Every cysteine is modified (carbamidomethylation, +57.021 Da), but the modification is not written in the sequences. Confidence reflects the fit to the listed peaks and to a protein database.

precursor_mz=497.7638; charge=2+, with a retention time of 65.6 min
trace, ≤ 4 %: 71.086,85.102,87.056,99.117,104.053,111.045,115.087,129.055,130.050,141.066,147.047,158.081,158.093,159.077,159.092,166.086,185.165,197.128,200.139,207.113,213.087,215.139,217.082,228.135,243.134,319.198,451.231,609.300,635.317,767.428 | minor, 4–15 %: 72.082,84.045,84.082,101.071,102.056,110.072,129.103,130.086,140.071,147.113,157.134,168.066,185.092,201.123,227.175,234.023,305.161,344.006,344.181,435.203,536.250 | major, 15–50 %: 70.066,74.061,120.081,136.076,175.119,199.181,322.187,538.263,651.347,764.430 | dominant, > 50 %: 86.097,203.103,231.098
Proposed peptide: TELLSEFR (98%)
Elemental formula: C44H71N11O15
Theoretical neutral mass: 993.5131 Da
Precursor mass error: -0.1 ppm
Matched intensity: 69%
Cleavages seen: 6 of 7
Observed mass: 993.513 Da
Stretches of unproven order: T1-E2
Identified fragments:
a1 74.061
imm(E-18) 84.045
imm(L/I) 86.097
imm(E) 102.056
imm(F) 120.081
y1-17 158.093
y1 175.119
int(LL-28) 199.181
int(LS) 201.123
a2 203.103
b2-18 213.087
int(EL-28) 215.139
int(SE) 217.082
int(LL) 227.175
b2 231.098
int(EL) 243.134
y2-17 305.161
y2 322.187
b3 344.181
y3 451.231
y4 538.263
y5 651.347
y6 764.430

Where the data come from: The peptides result from digestion with trypsin. Acquired on Q Exactive.